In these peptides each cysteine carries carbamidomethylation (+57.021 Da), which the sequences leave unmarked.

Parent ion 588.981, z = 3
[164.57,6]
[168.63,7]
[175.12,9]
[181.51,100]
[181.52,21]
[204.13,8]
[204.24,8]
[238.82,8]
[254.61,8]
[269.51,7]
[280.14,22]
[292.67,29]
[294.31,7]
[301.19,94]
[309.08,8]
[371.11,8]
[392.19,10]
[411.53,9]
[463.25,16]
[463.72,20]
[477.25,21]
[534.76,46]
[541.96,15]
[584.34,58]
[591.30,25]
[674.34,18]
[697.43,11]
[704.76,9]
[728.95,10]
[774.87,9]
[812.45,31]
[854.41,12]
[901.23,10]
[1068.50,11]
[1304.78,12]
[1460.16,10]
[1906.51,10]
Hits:
- AAHYKPDAVDLPSVPGK (99%)
Mods: none
Theoretical neutral mass: 1763.9206 Da
Matched intensity: 55%
Backbone bonds with an ion: 8 of 16
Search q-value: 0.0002
Order not fixed by the main ion series: A1-H3, Y4-D7, P12-V14, G16-K17
Peak annotations:
[164.57,6] <?>
[168.63,7] <?>
[175.12,9] <?>
[181.51,100] <?>
[181.52,21] <?>
[204.13,8] <y2>
[204.24,8] <?>
[238.82,8] <?>
[254.61,8] <?>
[269.51,7] <?>
[280.14,22] <b3>
[292.67,29] <y6^2>
[294.31,7] <?>
[301.19,94] <y3>
[309.08,8] <?>
[371.11,8] <?>
[392.19,10] <b7^2>
[411.53,9] <?>
[463.25,16] <?>
[463.72,20] <?>
[477.25,21] <b9^2>
[534.76,46] <b10^2>
[541.96,15] <?>
[584.34,58] <y6>
[591.30,25] <b11^2>
[674.34,18] <b13-H2O^2>
[697.43,11] <y7>
[704.76,9] <?>
[728.95,10] <?>
[774.87,9] <?>
[812.45,31] <y8>
[854.41,12] <b8>
[901.23,10] <?>
[1068.50,11] <b10>
[1304.78,12] <?>
[1460.16,10] <?>
[1906.51,10] <?>

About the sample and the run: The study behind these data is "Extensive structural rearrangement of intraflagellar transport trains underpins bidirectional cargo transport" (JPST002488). Species: Chlamydomonas reinhardtii. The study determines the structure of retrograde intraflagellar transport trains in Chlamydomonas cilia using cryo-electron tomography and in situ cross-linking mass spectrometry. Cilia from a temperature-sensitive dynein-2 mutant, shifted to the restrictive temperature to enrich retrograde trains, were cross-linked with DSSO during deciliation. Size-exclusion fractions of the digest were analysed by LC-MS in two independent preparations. The sample: strain: CC-4422 (dhc1b-3, mt+); genotype: dhc1b-3 temperature-sensitive dynein-2 heavy chain mutant; material: cilia; treatment: 34 °C for 10 hours, in situ DSSO cross-linking; medium: Tris-acetate-phosphate (TAP); extract: DSSO cross-linked peptides, size exclusion chromatography fraction; fraction: SEC C4. The digest was prepared with trypsin. MS/MS acquired on Orbitrap Eclipse.